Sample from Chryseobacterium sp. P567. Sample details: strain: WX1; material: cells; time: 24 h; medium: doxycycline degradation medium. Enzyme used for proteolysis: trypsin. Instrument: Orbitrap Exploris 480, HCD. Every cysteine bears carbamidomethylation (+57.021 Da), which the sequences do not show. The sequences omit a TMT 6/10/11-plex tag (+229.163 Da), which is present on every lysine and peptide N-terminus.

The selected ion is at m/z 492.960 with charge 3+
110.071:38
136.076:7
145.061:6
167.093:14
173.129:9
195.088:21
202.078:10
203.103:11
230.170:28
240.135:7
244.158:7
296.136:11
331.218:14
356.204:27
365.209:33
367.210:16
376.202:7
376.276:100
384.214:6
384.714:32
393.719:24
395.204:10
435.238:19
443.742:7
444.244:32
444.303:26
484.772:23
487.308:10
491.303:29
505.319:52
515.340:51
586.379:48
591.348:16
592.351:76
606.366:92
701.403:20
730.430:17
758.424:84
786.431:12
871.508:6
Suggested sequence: TIAAN(deam)GITEK
Confidence: 99%
Alternative assignments: none close
Molecular formula: C59[13C]8H115N13[15N]2O21 | Theoretical neutral mass: 1475.8601 Da | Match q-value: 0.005 | Neutral mass: 1475.858 Da | Stretches of unproven order: none
What each peak is: cleaved tag (230.170), y2-H2O++ (244.158), b1 (331.218), y1 (376.276), b2 (444.303), y2-H2O (487.308), y2 (505.319), b3 (515.340), b4 (586.379), y3 (606.366), b5 (701.403), a6 (730.430), b6 (758.424), b7 (871.508)